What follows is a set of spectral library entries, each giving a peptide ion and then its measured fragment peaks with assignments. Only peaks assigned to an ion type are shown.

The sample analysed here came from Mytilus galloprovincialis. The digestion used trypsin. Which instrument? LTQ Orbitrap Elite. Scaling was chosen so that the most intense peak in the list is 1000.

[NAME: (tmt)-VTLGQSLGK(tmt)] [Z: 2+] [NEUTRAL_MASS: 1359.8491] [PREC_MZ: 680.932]
230.170=1000 (intact tag)
301.243=346 (a1)
329.238=327 (b1)
376.275=164 (y1)
430.286=396 (b2)
433.296=268 (y2)
515.369=67 (a3)
543.369=153 (b3)
546.381=120 (y3)
600.390=179 (b4)
633.412=200 (y4)
815.478=233 (b6)
931.575=167 (y7)
P(correct): 0.99